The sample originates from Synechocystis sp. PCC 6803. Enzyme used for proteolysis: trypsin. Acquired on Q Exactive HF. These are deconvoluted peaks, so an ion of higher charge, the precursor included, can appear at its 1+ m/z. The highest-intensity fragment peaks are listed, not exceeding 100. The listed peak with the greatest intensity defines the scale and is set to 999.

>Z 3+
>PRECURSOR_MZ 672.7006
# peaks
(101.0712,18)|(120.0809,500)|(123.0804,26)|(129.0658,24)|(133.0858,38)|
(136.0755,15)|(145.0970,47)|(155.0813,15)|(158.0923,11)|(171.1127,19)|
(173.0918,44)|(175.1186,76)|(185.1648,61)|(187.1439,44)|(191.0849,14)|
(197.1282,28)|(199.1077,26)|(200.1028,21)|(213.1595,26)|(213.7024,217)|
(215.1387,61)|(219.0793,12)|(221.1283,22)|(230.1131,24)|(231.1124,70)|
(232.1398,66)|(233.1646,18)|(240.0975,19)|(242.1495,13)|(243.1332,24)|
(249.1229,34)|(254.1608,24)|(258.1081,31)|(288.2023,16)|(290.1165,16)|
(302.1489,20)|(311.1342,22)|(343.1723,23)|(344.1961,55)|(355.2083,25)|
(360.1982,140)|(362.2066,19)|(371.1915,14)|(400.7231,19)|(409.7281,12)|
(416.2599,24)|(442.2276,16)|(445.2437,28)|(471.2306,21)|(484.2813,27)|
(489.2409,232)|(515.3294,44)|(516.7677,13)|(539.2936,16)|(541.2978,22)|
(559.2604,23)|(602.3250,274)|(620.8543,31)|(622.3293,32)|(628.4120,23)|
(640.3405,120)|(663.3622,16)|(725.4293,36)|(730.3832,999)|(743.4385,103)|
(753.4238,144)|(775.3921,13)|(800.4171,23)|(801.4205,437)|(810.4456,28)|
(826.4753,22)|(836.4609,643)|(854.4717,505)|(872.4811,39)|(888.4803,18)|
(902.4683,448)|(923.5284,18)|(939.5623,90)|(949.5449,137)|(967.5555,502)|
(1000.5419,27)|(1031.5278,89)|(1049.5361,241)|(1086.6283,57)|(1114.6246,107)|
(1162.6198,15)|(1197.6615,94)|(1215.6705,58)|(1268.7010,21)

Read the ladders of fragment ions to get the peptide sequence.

Neutral mass 2015.080 Da (precursor m/z 672.7006, 3+).

y-ion series, C-terminus onward, starting at 19.018 (water plus a proton):
y1 175.1186: +156.1008 = R
y2 232.1398: +57.0212 = G
y3 360.1982: +128.0584 = Q
y4 489.2409: +129.0427 = E
y5 602.3250: +113.0841 = L/I
y? 730.3832: +128.0582 = a gap (could be Q, or A + G, in either order)
y? 801.4205: +71.0373 = A
y? 902.4683: +101.0478 = T
y? 1049.5361: +147.0678 = F
y? 1162.6198: +113.0837 = L/I
What is left from the last y ion to MH+: 853.47 = an unread stretch

b series (read from the N-terminus; start 1.007, a proton):
b2 254.1608: +253.1535 = a gap (could be P + R, in either order)
b3 355.2083: +101.0475 = T
b5 539.2936: +184.0853 = a gap (could be P + S, in either order)
b6 640.3405: +101.0469 = T
b7 753.4238: +113.0833 = L/I
b8 854.4717: +101.0479 = T
b9 967.5555: +113.0838 = L/I
b10 1114.6246: +147.0691 = F
b11 1215.6705: +101.0459 = T

The steps fix (253.1535 Da)T(184.0853 Da)TLTLFTA(128.0582 Da)LEQGR, where a mass stands for residues that they leave open. L is written for L/I.

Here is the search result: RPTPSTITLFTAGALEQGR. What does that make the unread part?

RP accounts for the 253.1535 gap (calc. 253.154).
PS accounts for the 184.0853 gap (calc. 184.085).
GA accounts for the 128.0582 gap (calc. 128.059).
Total: 2015.080 Da calculated, 2015.080 Da from the precursor.

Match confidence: 0.99
Ion assignments: imm. Q 101.07, imm. F 120.08, internal-AG 129.07, internal-TA-28 145.10, internal-TA-18 155.08, y1-17 158.09, internal-PT-28 171.11, internal-TA 173.09, y1 175.12, internal-TI-28 187.14, internal-TI-18 197.13, internal-PT 199.11, internal-AGA 200.10, internal-TI 215.14, internal-FT-28 221.13, internal-TAG 230.11, internal-FT-18 231.11, y2 232.14, internal-EQ-18 240.10, internal-GAL 242.15, internal-LE 243.13, internal-FT 249.12, b2 254.16, internal-EQ 258.11, y3-17 343.17, internal-TLF-18 344.20, b3 355.21, y3 360.20, internal-TLF 362.21, internal-LEQ 371.19, internal-ALEQ 442.23, y4-18 471.23, b9^2+ 484.28, y4 489.24, b5 539.29, y5 602.33, b6-18 622.33, b6 640.34, b13-18^2+ 663.36, a7 725.43, y7 730.38, b7 753.42, y8 801.42, a8 826.48, b8-18 836.46, b8 854.47, y9 902.47, a9 939.56, b9-18 949.54, b9 967.56, y10-18 1031.53, y10 1049.54, a10 1086.63, b10 1114.62, y11 1162.62, b11-18 1197.66, b11 1215.67, b12-18 1268.70